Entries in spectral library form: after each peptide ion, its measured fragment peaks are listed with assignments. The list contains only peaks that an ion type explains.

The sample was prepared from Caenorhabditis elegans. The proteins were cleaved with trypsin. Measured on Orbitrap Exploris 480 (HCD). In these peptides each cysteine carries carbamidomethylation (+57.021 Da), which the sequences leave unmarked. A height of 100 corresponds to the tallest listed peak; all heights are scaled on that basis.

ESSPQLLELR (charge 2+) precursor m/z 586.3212
157.096 (8%) int SP-CO
158.092 (4%) y1-NH3
175.118 (41%) y1
185.091 (8%) int SP
189.085 (13%) a2
198.123 (6%) int PQ-CO
199.070 (19%) b2-H2O
215.138 (7%) int LE-CO
217.080 (6%) b2
226.118 (48%) int PQ
242.149 (3%) int QL
243.133 (6%) int LE
271.176 (3%) y2-NH3
286.102 (11%) b3-H2O
288.202 (34%) y2
295.139 (7%) int SPQ-H2O
313.151 (4%) int SPQ
339.201 (7%) int PQL
377.233 (3%) y6-H2O++
400.181 (8%) int SSPQ
417.244 (35%) y3
426.252 (25%) y7-NH3++
434.764 (100%) y7++
469.277 (19%) y8-H2O++
478.281 (13%) y8++
511.210 (14%) b5-H2O
530.327 (65%) y4
624.298 (7%) b6-H2O
643.411 (71%) y5
754.446 (17%) y6-NH3
771.471 (34%) y6
868.521 (82%) y7
955.550 (22%) y8
1042.588 (3%) y9
Estimated probability: 99%

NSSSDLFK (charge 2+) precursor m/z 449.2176
120.080 (81%) immonium F
129.102 (99%) y1-H2O
130.086 (54%) y1-NH3
147.112 (100%) y1
174.087 (65%) a2
202.082 (26%) b2
294.181 (57%) y2
522.299 (29%) y4
609.322 (54%) y5
696.358 (78%) y6
783.397 (23%) y7
Estimated probability: 99%

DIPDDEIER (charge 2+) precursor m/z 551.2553
158.091 (4%) y1-NH3
175.118 (31%) y1
201.122 (77%) a2
229.116 (10%) b2
328.111 (5%) int PDD
417.244 (6%) y3
428.193 (6%) y7-H2O++
437.199 (100%) y7++
457.153 (3%) int PDDE
485.225 (3%) y8-NH3++
493.739 (7%) y8++
546.284 (8%) y4
661.310 (31%) y5
776.339 (48%) y6
873.391 (66%) y7
927.401 (9%) b8
Estimated probability: 99%

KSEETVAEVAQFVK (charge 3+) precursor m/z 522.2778
120.080 (37%) immonium F
129.102 (37%) y1-H2O
130.085 (28%) y1-NH3
147.111 (47%) y1
171.112 (7%) int VA
173.091 (18%) b3++
183.075 (7%) int AE-H2O
183.112 (13%) int TV-H2O
200.101 (16%) int AQ
201.086 (41%) int AE
201.123 (11%) int TV
246.180 (19%) y2
300.156 (9%) int VAE
346.210 (17%) y6++
347.169 (12%) int AQF
373.188 (8%) b7++
393.245 (37%) y3
474.220 (14%) b4
504.286 (14%) y4-NH3
557.250 (44%) b5-H2O
575.265 (66%) b5
592.342 (100%) y5
656.317 (16%) b6-H2O
657.308 (9%) b6-NH3
674.331 (62%) b6
691.411 (61%) y6
745.374 (43%) b7
802.443 (9%) y7-H2O
820.454 (42%) y7
856.403 (10%) b8-H2O
874.407 (52%) b8
891.479 (38%) y8
Estimated probability: 99%